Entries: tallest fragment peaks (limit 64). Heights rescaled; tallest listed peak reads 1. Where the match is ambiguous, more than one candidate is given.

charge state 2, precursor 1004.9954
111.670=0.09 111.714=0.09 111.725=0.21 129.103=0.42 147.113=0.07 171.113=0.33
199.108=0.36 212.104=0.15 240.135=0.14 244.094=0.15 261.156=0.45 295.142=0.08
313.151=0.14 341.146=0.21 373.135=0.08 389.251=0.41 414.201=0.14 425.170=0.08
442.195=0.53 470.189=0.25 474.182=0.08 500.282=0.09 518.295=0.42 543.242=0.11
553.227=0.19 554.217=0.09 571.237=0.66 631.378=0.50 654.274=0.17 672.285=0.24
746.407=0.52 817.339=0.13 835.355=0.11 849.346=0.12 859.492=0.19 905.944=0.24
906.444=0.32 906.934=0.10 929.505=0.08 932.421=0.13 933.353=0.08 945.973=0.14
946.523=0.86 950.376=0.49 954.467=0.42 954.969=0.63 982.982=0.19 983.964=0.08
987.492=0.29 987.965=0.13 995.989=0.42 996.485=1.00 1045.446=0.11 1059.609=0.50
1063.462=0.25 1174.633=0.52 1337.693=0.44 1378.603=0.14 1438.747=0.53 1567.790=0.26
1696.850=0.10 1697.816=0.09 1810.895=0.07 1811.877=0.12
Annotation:
- 147.11: y1 +K
- 261.16: y2 +N
- 389.25: y3 +K
- 518.30: y4 +E
- 631.38: y5 +I
- 746.41: y6 +D
- 859.49: y7 +I
- 946.52: y8 +S
- 1059.61: y9 +I
- 1174.63: y10 +D
- 1337.69: y11 +Y
- 1438.75: y12 +T
- 1567.79: y13 +E
- 905.94: y15 2+ +NE
- 954.47: y16 2+ +P
- 199.11: b2 +TP
- 313.15: b3 +N
- 442.20: b4 +E
- 571.24: b5 +E
- 672.29: b6 +T
- 835.36: b7 +Y
- 950.38: b8 +D
- 1063.46: b9 +I
- 1378.60: b12 +SID
- 129.10: y1-H2O
- 500.28: y4-H2O
- 295.14: b3-H2O
- 425.17: b4-NH3
- 553.23: b5-H2O
- 654.27: b6-H2O
- 817.34: b7-H2O
- 933.35: b8-NH3
- 1045.45: b9-H2O
- 171.11: a2
- 414.20: a4
- 543.24: a5
- 995.99: precursor-H2O 2+
- 996.49: precursor-NH3 2+
- 212.10: int PN
- 244.09: int NE
- 341.15: int PNE
- 373.14: int NEE
- 470.19: int PNEE
- 474.18: int NEET
- 906.44: y15 2+ isotope
- 954.97: y16 2+ isotope
Ranking:
1. TPNEETYDISIDIEKNK (0.99)
Bonds covered: 16 of 16 | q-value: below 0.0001 | Organism: Methanococcus maripaludis | Order not fixed by the main ion series: none

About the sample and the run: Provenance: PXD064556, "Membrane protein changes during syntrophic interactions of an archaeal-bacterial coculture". The study covers Nitratidesulfovibrio vulgaris str. Hildenborough and Methanococcus maripaludis S2. Sample details: treatment: monoculture; material: whole cells; medium: CCMA medium, anaerobic, 37 °C; time: stationary phase. Digestion protease: trypsin. Note that the data were acquired on Orbitrap Exploris 480 with HCD fragmentation.